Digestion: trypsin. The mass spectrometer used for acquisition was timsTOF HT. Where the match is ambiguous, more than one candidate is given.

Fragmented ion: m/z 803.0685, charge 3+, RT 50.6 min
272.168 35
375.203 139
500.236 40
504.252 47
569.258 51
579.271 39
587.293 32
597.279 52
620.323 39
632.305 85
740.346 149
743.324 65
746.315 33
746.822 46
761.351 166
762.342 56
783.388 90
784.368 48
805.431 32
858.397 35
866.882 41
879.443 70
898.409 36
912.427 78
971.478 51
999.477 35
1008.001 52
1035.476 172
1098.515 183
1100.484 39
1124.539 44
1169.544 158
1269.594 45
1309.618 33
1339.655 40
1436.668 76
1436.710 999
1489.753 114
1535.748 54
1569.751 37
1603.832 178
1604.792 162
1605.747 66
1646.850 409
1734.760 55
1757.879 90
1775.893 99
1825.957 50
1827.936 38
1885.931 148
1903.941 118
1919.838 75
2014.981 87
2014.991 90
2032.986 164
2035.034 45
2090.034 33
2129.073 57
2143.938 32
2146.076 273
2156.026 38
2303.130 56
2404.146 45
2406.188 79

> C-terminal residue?
Lysine (K)

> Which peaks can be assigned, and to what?
375.203 is b3 | 500.236 is int LEQE | 504.252 is b4 | 620.323 is y5 | 632.305 is b5 | 743.324 is b6-18 | 761.351 is b6 | 783.388 is y6 | 858.397 is b7 | 879.443 is y15-18^2 | 912.427 is y7 | 971.478 is b8 | 1008.001 is y17-18^2 | 1098.515 is y8 | 1169.544 is y9 | 1339.655 is y11 | 1436.710 is y12 | 1646.850 is y14 | 1757.879 is y15-18 | 1775.893 is y15 | 1885.931 is y16-18 | 1903.941 is y16 | 2014.981 is y17-18 | 2032.986 is y17 | 2129.073 is y18-17 | 2146.076 is y18

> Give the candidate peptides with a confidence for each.
* NFLEQEPIPGIAWEYEDTKK (confidence 99%)